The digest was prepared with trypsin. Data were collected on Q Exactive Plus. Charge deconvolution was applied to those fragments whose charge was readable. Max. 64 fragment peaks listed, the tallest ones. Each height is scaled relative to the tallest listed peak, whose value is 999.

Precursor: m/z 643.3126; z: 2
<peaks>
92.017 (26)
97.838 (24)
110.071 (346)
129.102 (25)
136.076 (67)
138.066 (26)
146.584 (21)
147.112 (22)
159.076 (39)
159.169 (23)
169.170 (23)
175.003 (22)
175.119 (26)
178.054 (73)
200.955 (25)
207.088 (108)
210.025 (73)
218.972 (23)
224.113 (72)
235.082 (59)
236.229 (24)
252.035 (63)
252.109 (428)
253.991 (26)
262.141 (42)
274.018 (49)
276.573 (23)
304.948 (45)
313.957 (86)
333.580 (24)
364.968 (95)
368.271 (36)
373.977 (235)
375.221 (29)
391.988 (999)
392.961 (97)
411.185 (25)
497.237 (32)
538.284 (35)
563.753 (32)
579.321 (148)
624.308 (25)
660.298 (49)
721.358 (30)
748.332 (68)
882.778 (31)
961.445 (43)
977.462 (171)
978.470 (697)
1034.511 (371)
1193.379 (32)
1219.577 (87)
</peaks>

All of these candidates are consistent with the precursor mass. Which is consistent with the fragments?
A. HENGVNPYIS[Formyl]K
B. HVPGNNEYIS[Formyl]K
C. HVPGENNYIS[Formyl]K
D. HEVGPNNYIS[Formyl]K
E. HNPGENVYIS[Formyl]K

Choice E (HNPGENVYIS[Formyl]K). Ion types: b and y; matched: 5 for A, 5 for B, 5 for C, 5 for D and 7 for E.

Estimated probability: 90%
Identified fragments: 147.112 [y(1)]; 262.141 [y(2)]; 375.221 [y(3)]; 538.284 [y(4)]; 1034.511 [y(9)]; 252.109 [b(2)]; 748.332 [b(7)]; 129.102 [y(1)-H2O]; 235.082 [b(2)-NH3]; 224.113 [a(2)]; 497.237 [int. PGENV]; 660.298 [int. PGENVY]; 110.071 [Imm-H]; 136.076 [Imm-Y]